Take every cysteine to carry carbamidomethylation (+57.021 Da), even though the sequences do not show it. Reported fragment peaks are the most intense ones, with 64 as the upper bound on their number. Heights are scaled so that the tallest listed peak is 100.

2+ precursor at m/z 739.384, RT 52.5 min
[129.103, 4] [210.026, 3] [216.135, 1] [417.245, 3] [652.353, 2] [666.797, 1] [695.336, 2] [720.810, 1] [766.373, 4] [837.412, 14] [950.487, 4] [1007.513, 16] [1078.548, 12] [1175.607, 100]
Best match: SSKPAGIAAYDLER
How sure: 0.99
Modified residues: none
Molecular formula: C64H104N18O22
Matched intensity: 94%
Backbone bonds with an ion: 9 of 13
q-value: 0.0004
Protein match: AB hydrolase-1 domain-containing protein (CHLRE_12g540550v5, A0A2K3D6X9)
Protein positions: 143-156
Organism: Chlamydomonas reinhardtii
Residues the ladder does not order: Y10-D11, L12-R14
Identified fragments:
m/z 216.135: internal SK
m/z 417.245: y3
m/z 652.353: y12^2+
m/z 695.336: y5
m/z 766.373: y6
m/z 837.412: y7
m/z 950.487: y8
m/z 1007.513: y9
m/z 1078.548: y10
m/z 1175.607: y11

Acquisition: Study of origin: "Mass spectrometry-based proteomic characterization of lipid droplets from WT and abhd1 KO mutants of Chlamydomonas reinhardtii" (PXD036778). The sample comes from Chlamydomonas reinhardtii. Sample conditions: material: isolated lipid droplets; treatment: nitrogen starvation; genotype: wild type. Enzyme: trypsin. The experiment used Q Exactive HF as its mass spectrometer.